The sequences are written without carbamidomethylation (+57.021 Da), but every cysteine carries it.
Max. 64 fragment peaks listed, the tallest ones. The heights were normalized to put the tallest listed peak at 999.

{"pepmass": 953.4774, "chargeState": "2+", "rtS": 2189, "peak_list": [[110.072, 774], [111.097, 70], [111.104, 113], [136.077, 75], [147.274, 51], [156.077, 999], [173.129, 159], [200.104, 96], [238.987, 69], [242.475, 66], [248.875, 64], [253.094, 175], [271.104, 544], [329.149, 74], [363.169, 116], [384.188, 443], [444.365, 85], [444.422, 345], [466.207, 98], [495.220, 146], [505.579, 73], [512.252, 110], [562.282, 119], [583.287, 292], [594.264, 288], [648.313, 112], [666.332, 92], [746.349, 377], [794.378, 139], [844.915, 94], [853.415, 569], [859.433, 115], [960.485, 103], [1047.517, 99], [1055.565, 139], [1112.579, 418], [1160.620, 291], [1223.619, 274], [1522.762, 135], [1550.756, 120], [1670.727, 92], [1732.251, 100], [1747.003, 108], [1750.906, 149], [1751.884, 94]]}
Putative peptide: SLPSGSHQGPVIYAQLDH (confidence 99%)
Formula: C84H128N24O27
Calculated mass: 1904.9381 Da
Precursor mass error: +1.1 ppm
Intensity explained: 82%
Species: Homo sapiens
Stretches of unproven order: S1-L2, P3-H7, P10-V11
Annotation: 110.07 imm(H); 136.08 imm(Y); 156.08 y1; 173.13 a2; 200.10 internal AQ; 253.09 y2-H2O; 271.10 y2; 329.15 internal PSGS; 363.17 internal YAQ; 384.19 y3; 466.21 internal PSGSH; 495.22 y4-NH3; 512.25 y4; 583.29 y5; 594.26 internal PSGSHQ; 648.31 b7-H2O; 666.33 b7; 746.35 y6; 794.38 b8; 844.92 y16-NH3 2+; 853.42 y16 2+; 859.43 y7; 1047.52 b11; 1055.57 y9; 1112.58 y10; 1160.62 b12; 1223.62 y11-NH3; 1522.76 b15; 1750.91 b17

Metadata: Material from Homo sapiens was analysed. Dissociation method: HCD.